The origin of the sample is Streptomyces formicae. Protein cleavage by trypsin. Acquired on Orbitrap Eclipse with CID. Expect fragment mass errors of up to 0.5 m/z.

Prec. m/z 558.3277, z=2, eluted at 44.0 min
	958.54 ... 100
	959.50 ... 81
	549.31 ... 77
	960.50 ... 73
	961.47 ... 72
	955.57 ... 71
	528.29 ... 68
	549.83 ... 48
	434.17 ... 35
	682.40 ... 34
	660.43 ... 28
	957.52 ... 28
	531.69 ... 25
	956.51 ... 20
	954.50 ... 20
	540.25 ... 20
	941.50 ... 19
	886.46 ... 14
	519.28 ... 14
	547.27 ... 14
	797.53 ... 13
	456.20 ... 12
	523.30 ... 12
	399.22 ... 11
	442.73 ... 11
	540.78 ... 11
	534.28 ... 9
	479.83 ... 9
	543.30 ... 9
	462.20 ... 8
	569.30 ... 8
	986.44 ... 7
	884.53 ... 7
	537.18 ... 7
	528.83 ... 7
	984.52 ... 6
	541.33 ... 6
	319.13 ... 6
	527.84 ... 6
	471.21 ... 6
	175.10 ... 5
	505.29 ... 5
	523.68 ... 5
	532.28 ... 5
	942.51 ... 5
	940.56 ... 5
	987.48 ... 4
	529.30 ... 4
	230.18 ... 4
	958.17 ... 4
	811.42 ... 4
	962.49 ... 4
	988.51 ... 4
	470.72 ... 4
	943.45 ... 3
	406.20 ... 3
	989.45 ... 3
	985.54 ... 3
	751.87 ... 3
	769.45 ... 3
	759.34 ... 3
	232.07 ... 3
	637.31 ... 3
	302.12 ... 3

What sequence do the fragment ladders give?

Precursor (2+) at m/z 558.3277: neutral mass 1114.641 Da.

From a start of water plus a proton (19.018), the y ions read from the C-terminal end:
y1 175.10: +156.08 = R
y2 232.07: +56.97 = G
y3 319.13: +87.06 = S
y4 456.20: +137.07 = H
y5 569.30: +113.10 = L/I
y6 682.40: +113.10 = L/I
Step from the final y ion to the whole peptide (MH+): 433.25 = E with the terminal +304.21

b series, read from the N-terminus, beginning at a proton (1.007):
b1 434.17: +433.16 = E with the terminal +304.21
b2 547.27: +113.10 = L/I
b3 660.43: +113.16 = L/I
b4 797.53: +137.10 = H
b5 884.53: +87.00 = S
b6 941.50: +56.97 = G
Subtract the last b ion from the whole peptide (MH+, less water): 156.14 = R

The match is [+304.2071]-ELLHSGR (calculated mass 1114.642 Da). The ladders do not distinguish L from I.

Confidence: secure
Peak labels: 175.10 [y1 +R] | 232.07 [y2 +G] | 319.13 [y3 +S] | 456.20 [y4 +H] | 569.30 [y5 +L] | 682.40 [y6 +L] | 434.17 [b1 +[+304.2071]-E] | 547.27 [b2 +L] | 660.43 [b3 +L] | 797.53 [b4 +H] | 399.22 [b4++] | 884.53 [b5 +S] | 442.73 [b5++] | 941.50 [b6 +G] | 302.12 [y3-NH3] | 406.20 [a1] | 519.28 [a2] | 769.45 [a4] | 549.31 [p-H2O++] | 942.51 [b6 isotope]